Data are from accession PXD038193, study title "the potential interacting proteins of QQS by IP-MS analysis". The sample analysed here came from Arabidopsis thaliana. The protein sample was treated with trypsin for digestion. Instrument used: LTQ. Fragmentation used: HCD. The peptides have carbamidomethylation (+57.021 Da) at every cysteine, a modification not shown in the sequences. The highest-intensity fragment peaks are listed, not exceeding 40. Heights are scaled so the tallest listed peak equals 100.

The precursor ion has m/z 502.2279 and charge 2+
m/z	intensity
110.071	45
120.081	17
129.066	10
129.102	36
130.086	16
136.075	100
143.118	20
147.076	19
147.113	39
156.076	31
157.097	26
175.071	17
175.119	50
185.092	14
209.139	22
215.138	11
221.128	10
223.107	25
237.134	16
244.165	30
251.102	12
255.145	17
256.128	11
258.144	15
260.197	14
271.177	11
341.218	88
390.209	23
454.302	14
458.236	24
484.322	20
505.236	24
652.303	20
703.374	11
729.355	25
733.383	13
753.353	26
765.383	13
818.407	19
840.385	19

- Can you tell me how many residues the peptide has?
  Peptide length = 8 residues.

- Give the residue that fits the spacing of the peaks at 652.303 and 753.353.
  gap=101.050; residue=threonine (T); residue mass=101.048

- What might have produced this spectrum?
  {"YSTFDTNR": "near certain, 99%"}

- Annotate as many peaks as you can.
  136.08 imm Y | 175.12 y1 | 753.35 y6 | 223.11 a2 | 505.24 y4 | 390.21 y3 | 652.30 y5 | 840.39 y7 | 120.08 imm F | 251.10 b2

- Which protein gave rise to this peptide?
  Nuclear transport factor 2B (NTF2B, Q9C7F5), residues 18 to 25 (other genes whose proteins hold it: 1).